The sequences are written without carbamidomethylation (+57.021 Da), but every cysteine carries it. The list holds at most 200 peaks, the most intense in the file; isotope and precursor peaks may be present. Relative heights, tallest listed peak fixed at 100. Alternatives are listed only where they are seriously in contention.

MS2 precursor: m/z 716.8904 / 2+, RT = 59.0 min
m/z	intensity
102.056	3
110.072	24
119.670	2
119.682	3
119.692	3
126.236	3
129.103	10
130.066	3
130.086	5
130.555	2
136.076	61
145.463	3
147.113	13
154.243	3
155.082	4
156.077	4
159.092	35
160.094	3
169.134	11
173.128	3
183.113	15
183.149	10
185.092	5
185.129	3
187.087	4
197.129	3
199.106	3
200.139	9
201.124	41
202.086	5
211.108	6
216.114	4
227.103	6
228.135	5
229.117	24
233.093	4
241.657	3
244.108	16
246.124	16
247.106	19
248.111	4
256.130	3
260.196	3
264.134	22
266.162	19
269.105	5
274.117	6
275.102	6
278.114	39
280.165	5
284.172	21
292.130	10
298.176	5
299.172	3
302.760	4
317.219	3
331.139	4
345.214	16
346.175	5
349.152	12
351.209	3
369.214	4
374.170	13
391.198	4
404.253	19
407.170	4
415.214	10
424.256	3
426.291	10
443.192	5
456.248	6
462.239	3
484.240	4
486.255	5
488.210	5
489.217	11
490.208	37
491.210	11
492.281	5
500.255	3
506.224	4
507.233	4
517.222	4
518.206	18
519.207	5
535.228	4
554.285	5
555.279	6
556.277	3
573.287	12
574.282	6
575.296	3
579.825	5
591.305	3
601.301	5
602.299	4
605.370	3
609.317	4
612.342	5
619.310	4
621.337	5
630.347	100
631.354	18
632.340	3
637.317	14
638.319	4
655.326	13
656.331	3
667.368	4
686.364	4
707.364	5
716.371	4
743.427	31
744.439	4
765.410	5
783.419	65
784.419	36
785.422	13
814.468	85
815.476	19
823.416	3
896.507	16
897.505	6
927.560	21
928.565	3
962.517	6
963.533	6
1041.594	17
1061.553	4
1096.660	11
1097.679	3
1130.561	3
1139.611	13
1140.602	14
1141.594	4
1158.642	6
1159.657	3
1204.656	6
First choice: EVYNIALPESGLK (almost certain)
Molecular formula: C65H105N15O21; Calculated monoisotopic mass: 1431.7609 Da; Share of listed intensity explained: 37%; Bond coverage: 10 of 12; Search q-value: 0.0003; Neutral mass: 1431.766 Da; Order not fixed by the main ion series: E1-V2, P8-E9
Interpreted peaks:
102.056 a1+
129.103 y1-H2O+
130.086 y1-NH3+
136.076 immonium Y
147.113 y1+
201.124 a2+
211.108 b2-H2O+
229.117 b2+
260.196 y2+
299.172 internal NIA
317.219 y3+
374.170 b3-H2O+
391.198 internal YNI
404.253 y4+
484.240 internal PESGL
488.210 b4-H2O+
506.224 b4+
601.301 b5-H2O+
602.299 b5-H2O+ isotope
612.342 y6-H2O+
619.310 b5+
630.347 y6+
631.354 y6+ isotope
743.427 y7+
814.468 y8+
815.476 y8+ isotope
927.560 y9+
928.565 y9+ isotope
1041.594 y10+
1204.656 y11+

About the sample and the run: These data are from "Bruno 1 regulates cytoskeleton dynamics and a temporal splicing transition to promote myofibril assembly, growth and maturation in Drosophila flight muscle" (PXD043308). Sample: Drosophila melanogaster. Recorded for this sample: material: flight muscle. Enzyme: trypsin. Instrument: Q Exactive HF; fragmentation: HCD.